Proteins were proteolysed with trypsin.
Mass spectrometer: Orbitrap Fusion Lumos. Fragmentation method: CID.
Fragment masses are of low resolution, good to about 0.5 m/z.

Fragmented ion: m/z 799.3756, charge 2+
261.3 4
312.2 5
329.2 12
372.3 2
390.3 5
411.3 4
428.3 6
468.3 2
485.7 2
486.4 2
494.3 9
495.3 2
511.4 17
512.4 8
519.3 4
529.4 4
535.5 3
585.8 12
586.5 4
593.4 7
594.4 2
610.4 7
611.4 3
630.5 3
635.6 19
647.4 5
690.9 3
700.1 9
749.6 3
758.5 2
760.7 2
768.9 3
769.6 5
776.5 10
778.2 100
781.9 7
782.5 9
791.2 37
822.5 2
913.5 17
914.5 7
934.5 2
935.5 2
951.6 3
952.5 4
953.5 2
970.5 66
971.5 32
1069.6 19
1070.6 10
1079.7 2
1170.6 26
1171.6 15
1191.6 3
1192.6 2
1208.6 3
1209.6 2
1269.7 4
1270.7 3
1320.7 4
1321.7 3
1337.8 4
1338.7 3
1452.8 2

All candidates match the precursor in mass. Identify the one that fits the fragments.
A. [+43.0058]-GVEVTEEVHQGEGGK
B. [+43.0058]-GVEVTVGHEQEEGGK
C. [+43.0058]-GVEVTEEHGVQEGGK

Option B.

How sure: 85%
Peaks accounted for: 261.3: y3, 312.2: b3-NH3, 329.2: b3, 372.3: y4-H2O, 390.3: y4, 411.3: b4-NH3, 428.3: b4, 511.4: b5-H2O, 519.3: y5, 529.4: b5, 535.5: y10++, 585.8: y11++, 610.4: b6-H2O, 611.4: b6-H2O isotope, 630.5: y6-NH3, 635.6: y12++, 647.4: y6, 700.1: y13++, 749.6: y14++, 758.5: y7-H2O, 776.5: y7, 822.5: b8, 913.5: y8, 914.5: y8 isotope, 934.5: b9-NH3, 935.5: b9-NH3 isotope, 951.6: b9, 952.5: y9-H2O, 970.5: y9, 971.5: y9 isotope, 1069.6: y10, 1070.6: y10 isotope, 1079.7: b10, 1170.6: y11, 1171.6: y11 isotope, 1191.6: b11-NH3, 1192.6: b11-NH3 isotope, 1208.6: b11, 1209.6: b11 isotope, 1269.7: y12, 1270.7: y12 isotope, 1320.7: b12-NH3, 1321.7: b12-NH3 isotope, 1337.8: b12, 1338.7: b12 isotope